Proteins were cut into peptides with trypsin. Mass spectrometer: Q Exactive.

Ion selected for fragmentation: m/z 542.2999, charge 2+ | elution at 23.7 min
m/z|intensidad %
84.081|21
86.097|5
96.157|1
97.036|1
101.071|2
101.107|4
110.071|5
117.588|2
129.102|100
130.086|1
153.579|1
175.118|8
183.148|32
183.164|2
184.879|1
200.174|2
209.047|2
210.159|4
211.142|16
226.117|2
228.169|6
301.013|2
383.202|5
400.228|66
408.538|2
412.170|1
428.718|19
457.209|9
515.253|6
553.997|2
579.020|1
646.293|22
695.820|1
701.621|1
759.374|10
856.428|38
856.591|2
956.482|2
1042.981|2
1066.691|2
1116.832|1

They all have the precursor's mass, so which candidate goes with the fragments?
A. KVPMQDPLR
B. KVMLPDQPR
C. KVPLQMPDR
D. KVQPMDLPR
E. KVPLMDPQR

Answer: E
In terms of matched b and y ions, the counts are 5 for A, 6 for B, 6 for C, 4 for D and 8 for E.

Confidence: confident, 99%
Peak identities: 84.081: imm K-17 | 86.097: imm L/I | 101.071: imm Q | 101.107: a1 | 175.118: y1 | 200.174: a2 | 210.159: b2-18 | 211.142: b2-17 | 226.117: int. PQ | 228.169: b2 | 383.202: y3-17 | 400.228: y3 | 428.718: y7(2+) | 457.209: int. PLMD | 515.253: y4 | 646.293: y5 | 759.374: y6 | 856.428: y7